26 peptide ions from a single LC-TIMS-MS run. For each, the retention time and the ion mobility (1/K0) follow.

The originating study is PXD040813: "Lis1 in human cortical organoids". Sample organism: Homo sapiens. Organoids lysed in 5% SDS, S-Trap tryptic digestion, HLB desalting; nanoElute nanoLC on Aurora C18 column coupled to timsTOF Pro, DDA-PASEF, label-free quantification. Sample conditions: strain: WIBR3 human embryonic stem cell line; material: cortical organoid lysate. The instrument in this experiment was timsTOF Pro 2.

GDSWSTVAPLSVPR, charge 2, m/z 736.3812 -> 1/K0 0.958, RT 56.2 min
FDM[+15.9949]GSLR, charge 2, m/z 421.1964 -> 1/K0 0.729, RT 28.8 min
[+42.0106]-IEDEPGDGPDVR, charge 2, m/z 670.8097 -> 1/K0 0.953, RT 19.7 min
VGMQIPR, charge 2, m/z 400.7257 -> 1/K0 0.710, RT 25.5 min
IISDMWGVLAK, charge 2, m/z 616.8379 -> 1/K0 0.885, RT 65.2 min
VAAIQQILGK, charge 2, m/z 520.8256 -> 1/K0 0.815, RT 46.9 min
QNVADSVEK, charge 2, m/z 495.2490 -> 1/K0 0.838, RT 9.3 min
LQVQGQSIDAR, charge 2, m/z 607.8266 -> 1/K0 0.892, RT 24.8 min
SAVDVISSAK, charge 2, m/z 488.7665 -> 1/K0 0.805, RT 25.6 min
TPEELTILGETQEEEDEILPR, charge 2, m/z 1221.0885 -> 1/K0 1.209, RT 74.5 min
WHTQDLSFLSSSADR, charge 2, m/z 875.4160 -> 1/K0 1.050, RT 53.0 min
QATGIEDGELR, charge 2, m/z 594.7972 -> 1/K0 0.886, RT 22.9 min
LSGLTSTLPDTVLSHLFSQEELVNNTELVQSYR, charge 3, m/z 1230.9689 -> 1/K0 1.123, RT 99.2 min
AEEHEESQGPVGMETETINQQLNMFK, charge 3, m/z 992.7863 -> 1/K0 0.992, RT 63.7 min
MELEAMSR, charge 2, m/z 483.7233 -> 1/K0 0.800, RT 27.1 min
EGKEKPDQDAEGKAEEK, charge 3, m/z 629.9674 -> 1/K0 0.879, RT 3.4 min
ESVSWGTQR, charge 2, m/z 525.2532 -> 1/K0 0.828, RT 14.8 min
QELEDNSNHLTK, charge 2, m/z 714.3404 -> 1/K0 0.940, RT 10.6 min
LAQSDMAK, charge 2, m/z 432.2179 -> 1/K0 0.746, RT 7.3 min
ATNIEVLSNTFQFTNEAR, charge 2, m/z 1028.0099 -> 1/K0 1.116, RT 65.3 min
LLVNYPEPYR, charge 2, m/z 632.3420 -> 1/K0 0.906, RT 47.8 min
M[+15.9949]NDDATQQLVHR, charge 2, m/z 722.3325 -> 1/K0 0.968, RT 14.9 min
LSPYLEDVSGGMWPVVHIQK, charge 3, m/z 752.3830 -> 1/K0 0.883, RT 71.7 min
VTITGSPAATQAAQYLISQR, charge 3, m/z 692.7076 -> 1/K0 0.894, RT 61.8 min
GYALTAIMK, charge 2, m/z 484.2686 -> 1/K0 0.806, RT 46.5 min
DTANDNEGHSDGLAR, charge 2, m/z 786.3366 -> 1/K0 0.966, RT 7.8 min